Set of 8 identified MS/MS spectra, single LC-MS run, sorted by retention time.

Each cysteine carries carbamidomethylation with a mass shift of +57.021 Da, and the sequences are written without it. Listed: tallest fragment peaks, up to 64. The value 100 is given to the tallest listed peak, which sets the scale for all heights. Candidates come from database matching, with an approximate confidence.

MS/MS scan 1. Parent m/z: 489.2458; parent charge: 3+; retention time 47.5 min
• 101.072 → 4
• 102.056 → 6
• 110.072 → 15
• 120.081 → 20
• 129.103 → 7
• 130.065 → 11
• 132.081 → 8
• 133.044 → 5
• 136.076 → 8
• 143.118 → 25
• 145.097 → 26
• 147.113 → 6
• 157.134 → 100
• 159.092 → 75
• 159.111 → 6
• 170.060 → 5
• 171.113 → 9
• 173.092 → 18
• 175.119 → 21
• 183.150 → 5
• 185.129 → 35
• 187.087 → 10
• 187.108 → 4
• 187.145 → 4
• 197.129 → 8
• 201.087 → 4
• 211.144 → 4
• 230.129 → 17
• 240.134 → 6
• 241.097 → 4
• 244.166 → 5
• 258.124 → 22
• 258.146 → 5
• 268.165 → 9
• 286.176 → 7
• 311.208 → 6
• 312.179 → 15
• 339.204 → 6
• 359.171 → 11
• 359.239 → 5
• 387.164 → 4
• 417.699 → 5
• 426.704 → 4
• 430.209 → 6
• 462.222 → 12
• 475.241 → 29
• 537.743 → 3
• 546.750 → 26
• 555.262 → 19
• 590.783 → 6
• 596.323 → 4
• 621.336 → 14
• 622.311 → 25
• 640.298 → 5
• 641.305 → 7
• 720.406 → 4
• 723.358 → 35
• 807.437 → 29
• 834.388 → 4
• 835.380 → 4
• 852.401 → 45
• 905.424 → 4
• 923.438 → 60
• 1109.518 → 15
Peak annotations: 102.056: immonium E; 110.072: immonium H; 120.081: immonium F; 136.076: immonium Y; 145.097: int TA-CO; 157.134: a2; 159.092: immonium W; 173.092: int TA; 175.119: y1; 185.129: b2; 201.087: int AE; 230.129: int AW-CO; 258.124: int AW; 268.165: b3-H2O; 286.176: b3; 312.179: y2; 339.204: b4-H2O; 359.171: int TAW; 387.164: int WAE; 417.699: y6-H2O^2+; 426.704: y6^2+; 430.209: int TAWA; 462.222: y7^2+; 475.241: y3; 546.750: y8-NH3^2+; 555.262: y8^2+; 590.783: y9^2+; 596.323: b6-H2O; 622.311: y4; 641.305: y10^2+; 723.358: y5; 834.388: y6-H2O; 835.380: y6-NH3; 852.401: y6; 905.424: y7-H2O; 923.438: y7; 1109.518: y8
Best hit: ALTAWAETFYHR - 99%

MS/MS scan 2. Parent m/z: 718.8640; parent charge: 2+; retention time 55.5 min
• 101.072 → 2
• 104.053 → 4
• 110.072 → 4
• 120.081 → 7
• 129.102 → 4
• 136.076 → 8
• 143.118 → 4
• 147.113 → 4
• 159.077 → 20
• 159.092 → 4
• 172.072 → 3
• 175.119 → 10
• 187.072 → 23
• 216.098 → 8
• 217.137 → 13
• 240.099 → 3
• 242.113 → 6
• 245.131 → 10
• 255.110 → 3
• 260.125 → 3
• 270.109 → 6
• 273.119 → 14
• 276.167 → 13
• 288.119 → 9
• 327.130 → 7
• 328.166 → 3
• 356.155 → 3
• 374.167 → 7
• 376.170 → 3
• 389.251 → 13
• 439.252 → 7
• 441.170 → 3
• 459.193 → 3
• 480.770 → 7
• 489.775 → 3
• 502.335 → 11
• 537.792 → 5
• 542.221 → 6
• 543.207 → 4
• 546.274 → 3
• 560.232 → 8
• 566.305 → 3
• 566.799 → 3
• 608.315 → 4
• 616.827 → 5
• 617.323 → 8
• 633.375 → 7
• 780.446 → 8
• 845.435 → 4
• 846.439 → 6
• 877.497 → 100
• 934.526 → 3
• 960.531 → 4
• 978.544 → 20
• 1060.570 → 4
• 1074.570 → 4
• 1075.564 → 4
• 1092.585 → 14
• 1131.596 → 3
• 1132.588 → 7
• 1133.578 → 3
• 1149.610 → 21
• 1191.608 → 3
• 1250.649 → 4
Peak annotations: 104.053: immonium M; 120.081: immonium F; 159.077: a2; 172.072: int GN; 175.119: y1; 187.072: b2; 216.098: int NT; 217.137: int PF-CO; 245.131: int PF; 255.110: int TGN-H2O; 260.125: a3; 270.109: b3-H2O; 273.119: int TGN; 276.167: y2; 288.119: b3; 327.130: b4-H2O; 374.167: int TGNT; 376.170: int PFM; 389.251: y3; 439.252: y7^2+; 441.170: b5-H2O; 480.770: y8-H2O^2+; 489.775: y8^2+; 502.335: y4; 537.792: y9-H2O^2+; 542.221: b6-H2O; 543.207: b6-NH3; 560.232: b6; 566.305: y10-H2O^2+; 566.799: y10-NH3^2+; 616.827: y11-H2O^2+; 617.323: y11-NH3^2+; 633.375: y5; 780.446: y6; 877.497: y7; 960.531: y8-H2O; 978.544: y8; 1074.570: y9-H2O; 1075.564: y9-NH3; 1092.585: y9; 1131.596: y10-H2O; 1132.588: y10-NH3; 1133.578: y10-NH3 13C; 1149.610: y10; 1250.649: y11
Best hit: DATGNTPFMLITR - 99%

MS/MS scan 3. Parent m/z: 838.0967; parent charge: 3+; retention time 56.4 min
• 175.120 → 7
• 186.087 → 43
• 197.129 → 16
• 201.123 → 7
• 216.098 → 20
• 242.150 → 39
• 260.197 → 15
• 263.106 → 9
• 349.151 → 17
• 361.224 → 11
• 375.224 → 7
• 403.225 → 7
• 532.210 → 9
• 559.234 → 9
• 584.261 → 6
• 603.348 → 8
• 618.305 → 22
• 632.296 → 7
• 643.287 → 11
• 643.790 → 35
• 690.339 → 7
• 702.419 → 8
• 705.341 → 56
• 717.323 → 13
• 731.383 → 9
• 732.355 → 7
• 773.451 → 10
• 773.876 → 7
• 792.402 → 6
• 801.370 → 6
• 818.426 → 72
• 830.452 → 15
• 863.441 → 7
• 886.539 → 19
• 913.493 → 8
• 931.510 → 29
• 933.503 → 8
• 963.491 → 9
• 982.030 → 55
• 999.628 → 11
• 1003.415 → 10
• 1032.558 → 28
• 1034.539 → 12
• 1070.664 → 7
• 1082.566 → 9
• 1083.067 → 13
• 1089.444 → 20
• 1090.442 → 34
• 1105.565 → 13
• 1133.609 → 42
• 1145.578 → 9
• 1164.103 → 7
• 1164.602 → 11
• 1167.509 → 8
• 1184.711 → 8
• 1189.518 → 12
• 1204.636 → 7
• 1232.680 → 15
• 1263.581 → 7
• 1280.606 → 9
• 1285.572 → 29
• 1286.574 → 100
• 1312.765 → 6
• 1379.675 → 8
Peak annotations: 186.087: b2; 201.123: int SI; 216.098: int GAS; 260.197: y2; 349.151: b3; 375.224: y3; 532.210: b5-H2O; 584.261: b12^2+; 618.305: y5; 632.296: b13-NH3^2+; 690.339: b14^2+; 705.341: y6; 732.355: b15-NH3^2+; 818.426: y7; 913.493: y8-H2O; 931.510: y8; 933.503: y18^2+; 982.030: y19^2+; 1032.558: y9; 1082.566: y21^2+; 1083.067: y21^2+ 13C; 1133.609: y10; 1164.103: y22^2+; 1164.602: y22^2+ 13C; 1167.509: b12; 1232.680: y11; 1263.581: b13-NH3; 1280.606: b13; 1379.675: b14
Best hit: ANYSNPPAHGASIVTTILSNEDLK - 99%

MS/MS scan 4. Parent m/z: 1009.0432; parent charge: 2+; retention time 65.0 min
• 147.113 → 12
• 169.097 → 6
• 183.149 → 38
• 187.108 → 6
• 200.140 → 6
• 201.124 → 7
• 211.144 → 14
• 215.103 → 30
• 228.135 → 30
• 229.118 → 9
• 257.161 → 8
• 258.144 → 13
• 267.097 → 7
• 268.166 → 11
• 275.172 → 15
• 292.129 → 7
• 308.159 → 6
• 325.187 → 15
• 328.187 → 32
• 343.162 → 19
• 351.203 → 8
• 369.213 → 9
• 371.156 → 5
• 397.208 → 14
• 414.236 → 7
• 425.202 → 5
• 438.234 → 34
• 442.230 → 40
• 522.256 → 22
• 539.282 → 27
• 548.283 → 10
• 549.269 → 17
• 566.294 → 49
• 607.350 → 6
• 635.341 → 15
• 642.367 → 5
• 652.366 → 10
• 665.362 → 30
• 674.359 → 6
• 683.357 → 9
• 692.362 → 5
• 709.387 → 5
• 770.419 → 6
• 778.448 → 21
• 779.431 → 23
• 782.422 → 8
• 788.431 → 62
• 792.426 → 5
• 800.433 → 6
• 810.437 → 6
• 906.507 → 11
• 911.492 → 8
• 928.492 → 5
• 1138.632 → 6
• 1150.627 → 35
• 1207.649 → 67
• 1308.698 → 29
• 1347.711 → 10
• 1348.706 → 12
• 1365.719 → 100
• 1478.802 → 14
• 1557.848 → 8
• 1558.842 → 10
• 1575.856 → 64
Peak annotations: 147.113: y1; 183.149: int PI-CO; 187.108: a2; 200.140: int LN-CO; 201.124: int DL-CO; 211.144: int PI; 215.103: b2; 228.135: int LN; 229.118: int DL; 257.161: y2-H2O; 258.144: y2-NH3; 268.166: int PIG; 275.172: y2; 292.129: int QY; 325.187: int LNP; 328.187: b3; 343.162: int DLN; 369.213: int PIGT; 414.236: a4; 425.202: b4-NH3; 438.234: y3; 442.230: b4; 522.256: b5-NH3; 539.282: b5; 548.283: y4-H2O; 549.269: y4-NH3; 566.294: y4; 635.341: b6-NH3; 652.366: b6; 665.362: y5; 674.359: y12-H2O^2+; 683.357: y12^2+; 692.362: b7-NH3; 709.387: b7; 778.448: y6; 779.431: y14-H2O^2+; 788.431: y14^2+; 792.426: b8-H2O; 810.437: b8; 906.507: y7; 1150.627: y9; 1207.649: y10; 1308.698: y11; 1347.711: y12-H2O; 1348.706: y12-H2O 13C; 1365.719: y12; 1478.802: y13; 1557.848: y14-H2O; 1558.842: y14-NH3; 1575.856: y14
Best hit: VDLNPIGTGPFQLVQYQK - 99%

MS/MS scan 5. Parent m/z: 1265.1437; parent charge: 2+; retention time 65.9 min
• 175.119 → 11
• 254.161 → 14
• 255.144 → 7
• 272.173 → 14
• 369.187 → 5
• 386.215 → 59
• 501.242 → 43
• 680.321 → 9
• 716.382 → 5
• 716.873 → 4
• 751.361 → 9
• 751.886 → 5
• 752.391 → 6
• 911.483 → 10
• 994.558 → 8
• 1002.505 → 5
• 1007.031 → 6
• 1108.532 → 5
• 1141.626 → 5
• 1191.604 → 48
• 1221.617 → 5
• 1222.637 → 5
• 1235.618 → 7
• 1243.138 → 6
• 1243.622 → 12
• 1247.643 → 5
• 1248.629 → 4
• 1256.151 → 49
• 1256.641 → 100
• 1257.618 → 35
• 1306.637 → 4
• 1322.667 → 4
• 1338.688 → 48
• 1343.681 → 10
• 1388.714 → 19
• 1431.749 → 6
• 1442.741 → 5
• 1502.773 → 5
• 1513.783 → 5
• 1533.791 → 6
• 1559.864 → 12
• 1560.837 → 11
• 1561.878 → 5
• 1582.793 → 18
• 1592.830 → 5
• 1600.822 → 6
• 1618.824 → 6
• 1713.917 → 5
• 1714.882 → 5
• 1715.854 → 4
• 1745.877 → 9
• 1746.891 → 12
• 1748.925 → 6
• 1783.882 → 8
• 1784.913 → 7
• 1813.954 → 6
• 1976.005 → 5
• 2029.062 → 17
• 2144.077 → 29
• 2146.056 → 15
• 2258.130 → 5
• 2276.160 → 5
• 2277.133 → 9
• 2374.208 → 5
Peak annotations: 175.119: y1; 254.161: b2; 255.144: y2-NH3; 272.173: y2; 369.187: y3-NH3; 386.215: y3; 501.242: y4; 680.321: y12-H2O^2+; 911.483: b9; 1191.604: y10; 1256.151: precursor-H2O^2+; 1256.641: precursor-NH3^2+; 1306.637: y11; 1338.688: b13; 1582.793: b15-H2O; 1600.822: b15; 1618.824: y14; 1713.917: b16; 2029.062: b19; 2144.077: b20; 2146.056: y20-NH3; 2258.130: b21; 2276.160: y21; 2277.133: y21 13C
Best hit: RPLMGGVAEQLADYVIVTDDNPR - 99%

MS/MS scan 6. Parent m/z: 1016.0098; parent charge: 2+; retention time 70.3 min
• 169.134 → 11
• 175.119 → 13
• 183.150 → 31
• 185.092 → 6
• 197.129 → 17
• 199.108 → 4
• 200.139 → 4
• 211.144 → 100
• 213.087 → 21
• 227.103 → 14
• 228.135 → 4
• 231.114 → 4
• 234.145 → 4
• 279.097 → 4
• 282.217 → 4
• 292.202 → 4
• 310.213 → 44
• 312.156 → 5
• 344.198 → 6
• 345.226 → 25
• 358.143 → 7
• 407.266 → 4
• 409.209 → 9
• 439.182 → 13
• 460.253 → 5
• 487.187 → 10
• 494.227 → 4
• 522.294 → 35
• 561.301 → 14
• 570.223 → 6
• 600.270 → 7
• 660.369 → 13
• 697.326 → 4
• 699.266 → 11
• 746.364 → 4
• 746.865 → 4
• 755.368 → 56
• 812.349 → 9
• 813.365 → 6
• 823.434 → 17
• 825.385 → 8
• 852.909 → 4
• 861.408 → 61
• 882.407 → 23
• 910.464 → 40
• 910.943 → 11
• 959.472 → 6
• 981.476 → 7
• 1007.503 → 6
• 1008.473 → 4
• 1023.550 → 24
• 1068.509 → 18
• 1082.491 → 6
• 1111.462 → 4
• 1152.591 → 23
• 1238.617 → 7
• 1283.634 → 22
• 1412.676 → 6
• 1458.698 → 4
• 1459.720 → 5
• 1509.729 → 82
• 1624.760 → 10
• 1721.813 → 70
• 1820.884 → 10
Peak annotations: 169.134: int PV-CO; 175.119: y1; 183.150: a2; 185.092: int PD-CO; 197.129: int PV; 199.108: int PE-CO; 211.144: b2; 213.087: int PD; 227.103: int PE; 282.217: a3; 292.202: b3-H2O; 310.213: b3; 312.156: int VPD; 345.226: y3; 358.143: int PEM; 407.266: b4; 409.209: int PVPD; 439.182: int PDPE; 460.253: y4; 487.187: int PEME; 522.294: b5; 561.301: y5; 570.223: int PDPEM; 600.270: int PEMEL; 660.369: y6; 699.266: int PDPEME; 746.364: y13-H2O^2+; 746.865: y13-H2O^2+ 13C; 755.368: y13^2+; 823.434: y7; 861.408: y15^2+; 910.464: y8; 910.943: y16^2+; 959.472: y17^2+; 1007.503: precursor-NH3^2+; 1008.473: b9; 1023.550: y9; 1152.591: y10; 1283.634: y11; 1412.676: y12; 1509.729: y13; 1624.760: y14; 1721.813: y15; 1820.884: y16
Best hit: LPVPDPEMELSYVTDAVR - 99%

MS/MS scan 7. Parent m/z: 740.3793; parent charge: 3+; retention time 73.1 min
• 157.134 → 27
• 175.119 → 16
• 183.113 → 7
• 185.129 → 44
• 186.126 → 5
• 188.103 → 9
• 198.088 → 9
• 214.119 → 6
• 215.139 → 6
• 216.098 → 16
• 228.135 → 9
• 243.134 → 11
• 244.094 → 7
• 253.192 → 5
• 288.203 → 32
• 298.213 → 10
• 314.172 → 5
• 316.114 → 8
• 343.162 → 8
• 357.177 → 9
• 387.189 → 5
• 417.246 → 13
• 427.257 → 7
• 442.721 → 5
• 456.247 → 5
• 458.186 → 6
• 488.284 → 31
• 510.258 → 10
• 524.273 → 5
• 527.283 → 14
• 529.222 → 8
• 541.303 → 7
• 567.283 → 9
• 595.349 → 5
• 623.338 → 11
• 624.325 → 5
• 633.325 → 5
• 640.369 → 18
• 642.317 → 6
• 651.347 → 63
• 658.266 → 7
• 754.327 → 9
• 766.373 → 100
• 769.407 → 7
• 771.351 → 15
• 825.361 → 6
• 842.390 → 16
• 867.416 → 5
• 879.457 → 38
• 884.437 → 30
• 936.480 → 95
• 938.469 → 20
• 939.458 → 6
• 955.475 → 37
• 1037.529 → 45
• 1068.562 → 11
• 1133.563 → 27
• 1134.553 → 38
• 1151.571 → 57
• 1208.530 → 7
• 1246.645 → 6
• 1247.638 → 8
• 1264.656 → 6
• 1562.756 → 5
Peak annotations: 157.134: a2; 175.119: y1; 185.129: b2; 186.126: int NV-CO; 188.103: int NT-CO; 198.088: int NT-H2O; 214.119: int NV; 215.139: int IE-CO; 216.098: int NT; 228.135: int IN; 243.134: int IE; 244.094: int EN; 288.203: y2; 298.213: b3; 314.172: int AIE; 316.114: int EDA; 343.162: int ENV; 357.177: int IEN; 387.189: int TGLD; 417.246: y3; 427.257: b4; 456.247: int IENV; 458.186: int NVED; 488.284: y4; 510.258: y9-H2O^2+; 524.273: b5-NH3; 541.303: b5; 567.283: y10-H2O^2+; 623.338: b6-NH3; 640.369: b6; 651.347: y5; 766.373: y6; 769.407: b7; 867.416: b8-NH3; 879.457: y7; 884.437: b8; 936.480: y8; 955.475: b9; 1037.529: y9; 1068.562: b10; 1133.563: y10-H2O; 1134.553: y10-NH3; 1151.571: y10; 1246.645: y11-H2O; 1247.638: y11-NH3; 1264.656: y11
Best hit: IAIENVEDAINTGLDYAELR - 99%

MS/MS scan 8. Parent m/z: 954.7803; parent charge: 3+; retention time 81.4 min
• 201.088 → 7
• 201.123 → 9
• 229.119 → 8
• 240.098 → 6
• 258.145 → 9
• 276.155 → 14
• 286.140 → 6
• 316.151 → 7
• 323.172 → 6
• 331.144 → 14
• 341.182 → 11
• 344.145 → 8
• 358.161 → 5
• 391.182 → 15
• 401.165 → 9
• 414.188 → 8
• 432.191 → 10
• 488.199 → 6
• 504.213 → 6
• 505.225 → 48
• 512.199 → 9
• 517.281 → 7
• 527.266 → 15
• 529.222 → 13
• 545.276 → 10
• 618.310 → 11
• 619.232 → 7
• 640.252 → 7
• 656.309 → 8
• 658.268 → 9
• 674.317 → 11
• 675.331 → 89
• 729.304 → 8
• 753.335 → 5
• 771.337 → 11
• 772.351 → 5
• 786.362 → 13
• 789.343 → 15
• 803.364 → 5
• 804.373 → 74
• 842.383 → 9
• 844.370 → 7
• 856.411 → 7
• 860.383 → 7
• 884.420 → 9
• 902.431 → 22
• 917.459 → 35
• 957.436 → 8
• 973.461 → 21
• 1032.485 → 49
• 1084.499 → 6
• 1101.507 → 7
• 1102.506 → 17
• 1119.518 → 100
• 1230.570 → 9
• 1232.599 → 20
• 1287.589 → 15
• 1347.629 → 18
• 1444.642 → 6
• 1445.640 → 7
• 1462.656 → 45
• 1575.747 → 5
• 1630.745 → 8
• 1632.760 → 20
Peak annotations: 201.088: int AE; 201.123: int LS; 229.119: int DL; 258.145: y2-H2O; 276.155: y2; 286.140: int GID; 316.151: int DLS; 331.144: b3; 344.145: int IDD; 358.161: int LED; 391.182: y3; 401.165: int GIDD; 432.191: b4; 488.199: y4-NH3; 504.213: int CTLE; 505.225: y4; 517.281: a5; 527.266: b5-H2O; 545.276: b5; 618.310: y5; 656.309: b6-H2O; 674.317: b6; 675.331: y6; 771.337: b7-H2O; 772.351: b7-H2O 13C; 786.362: y7-H2O; 789.343: b7; 804.373: y7; 884.420: b8-H2O; 902.431: b8; 917.459: y8; 973.461: b9; 1032.485: y9; 1084.499: b10-H2O; 1101.507: y10-H2O; 1102.506: b10; 1119.518: y10; 1230.570: b11; 1232.599: y11; 1287.589: b12; 1347.629: y12; 1444.642: y13-H2O; 1445.640: y13-NH3; 1462.656: y13; 1575.747: y14; 1632.760: y15
Best hit: GICTLEDLAEQGIDDLSDIEGLNDEK - 99%

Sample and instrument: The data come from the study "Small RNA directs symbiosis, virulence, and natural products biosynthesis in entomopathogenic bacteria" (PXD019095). The origin of the sample is Photorhabdus laumondii. The study examines how the Hfq-dependent small RNA ArcZ controls specialized metabolite production in entomopathogenic bacteria by base-pairing with the mRNA of the repressor HexA. Label-free proteomics of bacterial cell pellets was used alongside transcriptomics to describe the regulon. Digested with trypsin. The measurements were made on Q Exactive.